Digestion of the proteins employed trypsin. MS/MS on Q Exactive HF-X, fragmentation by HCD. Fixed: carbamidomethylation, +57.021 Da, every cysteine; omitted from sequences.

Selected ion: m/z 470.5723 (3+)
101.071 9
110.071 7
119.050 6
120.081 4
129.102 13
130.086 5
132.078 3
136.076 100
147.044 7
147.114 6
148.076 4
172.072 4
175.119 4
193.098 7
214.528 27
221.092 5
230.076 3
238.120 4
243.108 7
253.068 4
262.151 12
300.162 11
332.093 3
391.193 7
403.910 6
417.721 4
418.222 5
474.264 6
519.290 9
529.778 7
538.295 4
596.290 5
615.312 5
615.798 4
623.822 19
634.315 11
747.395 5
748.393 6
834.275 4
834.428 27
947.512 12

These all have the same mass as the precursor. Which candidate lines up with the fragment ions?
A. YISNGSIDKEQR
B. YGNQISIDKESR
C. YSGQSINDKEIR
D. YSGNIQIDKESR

B

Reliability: confident
Identified fragments: 101.071 -> imm. Q, 136.076 -> imm. Y, 172.072 -> int GN, 175.119 -> y1, 193.098 -> a2, 221.092 -> b2, 243.108 -> int NQ, 262.151 -> y2, 391.193 -> y3, 417.721 -> y7 2+, 474.264 -> y8 2+, 519.290 -> y4, 529.778 -> y9-NH3 2+, 538.295 -> y9 2+, 615.312 -> y11-NH3 2+, 623.822 -> y11 2+, 634.315 -> y5, 747.395 -> y6, 834.428 -> y7, 947.512 -> y8